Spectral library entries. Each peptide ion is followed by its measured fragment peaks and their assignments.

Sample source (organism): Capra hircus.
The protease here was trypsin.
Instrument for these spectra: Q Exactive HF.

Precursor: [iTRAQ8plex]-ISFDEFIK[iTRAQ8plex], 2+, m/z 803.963
102.055	91 imm. E
129.102	76
136.076	60
139.086	158
141.091	377
141.103	124
143.109	133
145.100	297
147.109	571
149.117	154
157.097	103
159.104	190
163.111	163
165.118	124
188.111	79
201.182	970
203.184	712
205.190	287
219.193	483
221.194	289
223.201	148
227.412	58
233.133	67
235.108	62
245.076	148
251.144	65
263.104	63
304.225	211
305.209	471 tag ion
350.134	129 internal SFD
390.297	265 a1
392.145	172 internal FDE
418.293	999 b1
451.314	736 y1
477.337	52 a2
479.173	98 internal SFDE
487.315	177 b2-H2O
505.325	268 b2
549.244	55
564.399	232 y2
624.409	78 a3
626.253	67
634.383	93 b3-H2O
652.401	98 b3
669.428	59
678.291	55
711.471	162 y3
717.413	91
767.419	625 b4
830.511	72
840.515	122 y4
868.465	143 a5
885.453	82
896.462	596 b5
955.546	72 y5
1015.532	209 a6
1025.535	74 b6-H2O
1043.532	420 b6
1102.621	54 y6
1156.619	119 b7
1189.630	168 y7
1284.729	57
1302.720	254
1442.833	55
Probability: 99%

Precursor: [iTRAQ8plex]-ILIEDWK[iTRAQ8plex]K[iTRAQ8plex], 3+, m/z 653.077
101.071	130
102.055	145 imm. E
110.071	55
129.066	74
130.065	335
132.081	92
139.087	171
141.092	245
141.104	61
143.110	115
145.101	195
147.109	390
149.117	168
157.097	130
159.091	999 imm. W
159.103	109
163.111	126
165.117	77
187.087	65
199.181	97
201.183	538
202.183	75
203.184	538
205.191	321
219.193	339
220.193	51
221.194	307
223.201	163
227.175	88
240.098	95
243.134	80
246.124	58
274.120	52
274.687	185
305.208	305 tag ion
362.225	59
388.241	129
390.300	95 a1
406.256	258
417.290	67
418.293	502 b1
451.315	508 y1
461.298	86
477.330	64
487.316	129
505.325	570
531.377	282 b2
535.350	82 y3++
548.368	420
590.414	77
618.409	603
644.460	98 b3
692.423	147
731.498	183
732.498	195
765.489	100
827.014	73
860.534	76 a5
861.539	147
880.516	51
888.532	150 b5
1058.618	66
1235.737	66
1348.806	68
Probability: 98%

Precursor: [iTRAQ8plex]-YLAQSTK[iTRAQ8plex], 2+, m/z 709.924
101.071	95 imm. Q
110.072	121
129.102	103
136.076	142 imm. Y
139.087	124
141.093	276
143.107	103
145.100	282
147.109	409
159.103	166
163.111	181
165.120	153
171.078	133
175.119	142
201.183	737
203.184	480
205.190	152
219.193	378
221.195	257
223.202	122
227.431	224
247.964	86
304.225	141
305.209	211 tag ion
320.455	97
321.061	111
440.280	341 a1
451.316	268 y1
468.273	999 b1
552.363	167 y2
581.359	585 b2
639.399	242 y3
652.394	339 b3
767.472	97
780.456	227 b4
838.493	134 y5
1114.634	323
1278.770	98
Probability: 99%

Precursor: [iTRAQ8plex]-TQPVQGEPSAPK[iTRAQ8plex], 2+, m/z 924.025
138.056	41
139.087	82
141.093	131
141.104	53
143.110	77
145.101	135
147.109	244
149.116	61
159.104	73
163.111	74
165.119	44
167.082	54
169.133	71 internal PV-CO
197.129	42 internal PV
201.182	363
203.184	334
205.191	131
219.193	227
221.194	190
223.203	72
227.139	44
227.417	88
238.118	60
244.166	74
282.173	40
284.179	55
305.210	115 tag ion
315.131	86 internal QGE
322.236	79
325.187	164 internal QPV
330.185	43
346.189	81
348.198	77
362.227	179
388.245	424
405.272	70
406.256	327 b1
423.282	95
451.315	200 y1
488.308	58
490.289	126
494.235	40
499.291	56
506.319	182 a2
511.250	194 internal PVQGE
516.309	323 b2-H2O
534.315	863 b2
548.367	999 y2
585.311	49
619.410	100 y3
631.368	100 b3
702.442	106 a4
730.439	198 b4
785.474	42 y5-H2O
803.490	507 y5
858.494	147 b5
915.511	96 b6
989.548	98 y7
1009.514	47
1016.569	88 a7
1044.558	357 b7
1228.638	48 b9
1313.740	115 y10
1542.832	107
Probability: 99%

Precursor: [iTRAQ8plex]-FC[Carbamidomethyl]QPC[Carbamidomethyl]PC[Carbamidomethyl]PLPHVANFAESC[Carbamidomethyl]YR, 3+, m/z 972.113
101.534	131
110.071	303 imm. H
136.276	122
138.055	237
141.093	196
145.101	224
146.431	125
147.108	402
163.109	146
166.062	192
167.082	214
171.425	161
175.120	163 y1
183.150	280
201.182	251
205.190	154
207.125	259
219.194	130
226.117	170
227.408	617
227.440	448
230.096	689
235.119	885
258.092	974
258.139	133
305.207	218
362.235	143
424.167	155
452.278	527 b1
461.296	167
481.193	177 y3-NH3
487.182	158
492.395	140
515.177	240 internal PC[Carbamidomethyl]PC[Carbamidomethyl]
584.313	159 a2
585.250	286 y4
612.294	349
629.334	229
740.362	999 b3
785.329	179 y6
932.388	198 y7
969.455	210 a5
987.101	174
997.450	552 b5
1046.441	302 y8
1089.195	150
1117.478	546 y9
1216.536	442 y10
1254.529	251 b7
1353.600	159 y11
1382.346	173
1450.656	711 y12
1451.693	181
1917.855	163 y16
Probability: 99%